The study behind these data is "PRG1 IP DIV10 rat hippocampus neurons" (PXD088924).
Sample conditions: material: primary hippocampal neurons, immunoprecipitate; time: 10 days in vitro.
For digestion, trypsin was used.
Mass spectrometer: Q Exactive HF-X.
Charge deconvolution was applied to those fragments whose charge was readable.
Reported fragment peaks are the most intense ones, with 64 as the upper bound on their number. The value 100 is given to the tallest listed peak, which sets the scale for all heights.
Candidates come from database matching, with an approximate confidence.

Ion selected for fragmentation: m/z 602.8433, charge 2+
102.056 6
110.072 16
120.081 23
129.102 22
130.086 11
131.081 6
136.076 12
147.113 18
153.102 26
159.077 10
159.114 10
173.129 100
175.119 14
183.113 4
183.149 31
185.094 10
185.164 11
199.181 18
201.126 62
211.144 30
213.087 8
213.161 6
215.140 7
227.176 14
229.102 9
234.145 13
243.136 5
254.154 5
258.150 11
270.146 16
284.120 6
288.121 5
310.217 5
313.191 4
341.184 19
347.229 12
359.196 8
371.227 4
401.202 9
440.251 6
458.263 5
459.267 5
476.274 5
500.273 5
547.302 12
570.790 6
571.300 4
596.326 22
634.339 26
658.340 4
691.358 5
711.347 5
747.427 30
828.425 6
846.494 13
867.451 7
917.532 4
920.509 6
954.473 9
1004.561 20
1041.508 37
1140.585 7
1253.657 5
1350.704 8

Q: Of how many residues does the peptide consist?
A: Peptide length = 12 residues.

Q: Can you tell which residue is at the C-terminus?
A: Lysine, i.e. K.

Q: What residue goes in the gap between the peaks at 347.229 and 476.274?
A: The separation is 129.045, consistent with glutamate (E) at residue mass 129.043.

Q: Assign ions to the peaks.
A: 147.113 [y1+]; 234.145 [y2+]; 347.229 [y3+]; 476.274 [y4+]; 547.302 [y5+]; 634.339 [y6+]; 747.427 [y7+]; 846.494 [y8+]; 917.532 [y9+]; 459.267 [y9++]; 1004.561 [y10+]; 201.126 [b2+]; 359.196 [b4+]; 458.263 [b5+]; 129.102 [y1-H2O+]; 130.086 [y1-NH3+]; 183.113 [b2-H2O+]; 270.146 [b3-H2O+]; 341.184 [b4-H2O+]; 440.251 [b5-H2O+]; 173.129 [a2+]; 131.081 [internal-SA-CO]; 159.077 [internal-SA]; 185.164 [internal-VL-CO]; 213.161 [internal-VL]; 215.140 [internal-EL-CO]; 243.136 [internal-EL]; 288.121 [internal-SAE]; 371.227 [internal-LSAV]; 401.202 [internal-LSAE]; 102.056 [immonium E]

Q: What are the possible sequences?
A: SLSAVLSAELSK, probability 99%